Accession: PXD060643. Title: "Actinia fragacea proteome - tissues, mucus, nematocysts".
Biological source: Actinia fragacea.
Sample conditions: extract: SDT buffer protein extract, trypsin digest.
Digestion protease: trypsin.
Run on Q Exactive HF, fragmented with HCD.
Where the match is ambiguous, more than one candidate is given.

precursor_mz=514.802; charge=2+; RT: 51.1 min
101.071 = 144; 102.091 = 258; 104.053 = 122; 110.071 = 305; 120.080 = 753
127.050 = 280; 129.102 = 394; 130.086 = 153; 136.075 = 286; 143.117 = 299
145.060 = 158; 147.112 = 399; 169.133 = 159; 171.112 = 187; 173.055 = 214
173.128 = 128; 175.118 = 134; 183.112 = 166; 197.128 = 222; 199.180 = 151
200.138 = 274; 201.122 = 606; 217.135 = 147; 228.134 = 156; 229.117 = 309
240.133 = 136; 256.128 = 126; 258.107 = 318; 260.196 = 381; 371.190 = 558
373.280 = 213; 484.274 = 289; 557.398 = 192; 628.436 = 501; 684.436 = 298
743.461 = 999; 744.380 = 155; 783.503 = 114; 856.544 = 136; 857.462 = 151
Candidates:
  GDIDAALILK | 99%
Elemental formula: C46H81N11O15 | Calculated mass: 1027.5914 Da | Observed mass: 1027.589 Da
Annotated peaks:
y1-H2O 129.102
y1-NH3 130.086
a2 145.060
y1 147.112
b2 173.055
internal DAA 258.107
y2 260.196
internal IDAA 371.190
y3 373.280
y5 557.398
y6 628.436
y7 743.461
y8 856.544